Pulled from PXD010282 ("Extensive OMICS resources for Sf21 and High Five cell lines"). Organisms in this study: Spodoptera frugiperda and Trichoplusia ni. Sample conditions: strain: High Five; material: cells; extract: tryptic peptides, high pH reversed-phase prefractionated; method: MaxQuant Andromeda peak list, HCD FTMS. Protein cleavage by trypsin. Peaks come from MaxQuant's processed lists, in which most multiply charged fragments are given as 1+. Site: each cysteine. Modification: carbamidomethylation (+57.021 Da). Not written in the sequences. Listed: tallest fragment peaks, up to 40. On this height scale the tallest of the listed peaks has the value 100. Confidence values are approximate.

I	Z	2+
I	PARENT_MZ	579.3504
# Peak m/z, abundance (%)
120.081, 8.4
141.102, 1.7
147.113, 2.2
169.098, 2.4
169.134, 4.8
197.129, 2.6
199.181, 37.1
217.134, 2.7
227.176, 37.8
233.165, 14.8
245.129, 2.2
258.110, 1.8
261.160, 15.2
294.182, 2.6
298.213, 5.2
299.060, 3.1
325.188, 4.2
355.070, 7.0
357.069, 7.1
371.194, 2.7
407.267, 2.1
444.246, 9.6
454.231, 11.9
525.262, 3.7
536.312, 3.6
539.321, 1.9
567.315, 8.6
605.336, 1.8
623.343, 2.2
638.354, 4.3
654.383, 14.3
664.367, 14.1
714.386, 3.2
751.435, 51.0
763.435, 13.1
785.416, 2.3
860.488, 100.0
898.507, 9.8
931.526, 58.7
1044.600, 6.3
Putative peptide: LLAPVQEIFK, 0.99
Modified residues: none; Formula: C56H92N12O14; Mass error: +0.6 ppm; Backbone bonds with an ion: 9 of 9; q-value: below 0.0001; Protein match: Tyrosine--tRNA ligase (LOC113503429, A0A7E5WK95); Position in protein: 320-329; Species: Trichoplusia ni; Precursor neutral mass: 1156.686 Da; Residues whose order the peaks leave open: none
Marked peaks: 120.08 F immonium; 141.10 internal-AP-28; 147.11 y1; 169.10 internal-AP; 169.13 internal-PV-28; 197.13 internal-PV; 199.18 a2; 227.18 b2; 233.17 internal-IF-28; 258.11 internal-QE; 261.16 internal-IF; 294.18 y2; 298.21 b3; 325.19 internal-PVQ; 371.19 internal-QEI; 407.27 y3; 454.23 internal-PVQE; 536.31 y4; 567.32 internal-PVQEI; 664.37 y5; 714.39 internal-PVQEIF; 751.44 b7; 763.44 y6; 860.49 y7; 931.53 y8; 1044.60 y9